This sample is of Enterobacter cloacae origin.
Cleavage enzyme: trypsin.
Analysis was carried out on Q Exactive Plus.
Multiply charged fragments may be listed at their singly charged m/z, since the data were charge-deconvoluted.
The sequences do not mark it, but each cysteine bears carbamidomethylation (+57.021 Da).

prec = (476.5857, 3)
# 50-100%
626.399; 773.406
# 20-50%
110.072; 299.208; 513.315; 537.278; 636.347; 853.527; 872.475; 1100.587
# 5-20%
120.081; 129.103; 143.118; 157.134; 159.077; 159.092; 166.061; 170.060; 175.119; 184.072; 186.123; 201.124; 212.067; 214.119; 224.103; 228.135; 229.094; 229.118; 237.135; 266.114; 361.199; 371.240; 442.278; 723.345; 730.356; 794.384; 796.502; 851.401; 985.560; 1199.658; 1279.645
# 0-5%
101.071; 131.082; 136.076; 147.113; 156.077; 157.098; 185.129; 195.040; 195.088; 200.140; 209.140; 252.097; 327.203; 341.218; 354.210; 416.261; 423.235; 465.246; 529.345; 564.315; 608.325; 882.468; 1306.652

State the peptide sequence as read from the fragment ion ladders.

The precursor m/z of 476.5857 at charge 3+ translates to a neutral mass of 1426.735 Da.

y ions read from the C-terminal end; the starting point is water plus a proton (19.018):
y1 175.119: +156.101 = R
y3 423.235: +248.116 = a gap that fits F + T (order open)
y4 537.278: +114.043 = N
y5 636.347: +99.069 = V
y6 773.406: +137.059 = H
y7 872.475: +99.069 = V
y8 985.560: +113.085 = L/I
y9 1100.587: +115.027 = D
y10 1199.658: +99.071 = V
Between the last y ion and the whole peptide (MH+): 228.08 = a gap that fits M + P, or N + N (order open)

That gives <gap 228.08>VDLVHVN<gap 248.116>R; these steps do not settle the rest. Mass does not tell L from I, so L stands for either.

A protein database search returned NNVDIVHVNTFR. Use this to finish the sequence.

NN weighs 228.086, for the gap of 228.08.
TF weighs 248.116, for the gap of 248.116.
Calculated mass 1426.732 Da; observed 1426.735 Da.

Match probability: 0.99
Peak labels: H immonium at 110.072 | F immonium at 120.081 | y1 at 175.119 | int(NV-CO) at 186.123 | int(DI-CO) at 201.124 | int(VH-CO) at 209.140 | b2-NH3 at 212.067 | int(NV) at 214.119 | b2 at 229.094 | int(DI) at 229.118 | int(VH) at 237.135 | y3 at 423.235 | int(DIVH) at 465.246 | y4 at 537.278 | y5 at 636.347 | y6 at 773.406 | y7 at 872.475 | y8 at 985.560 | y9 at 1100.587 | y10 at 1199.658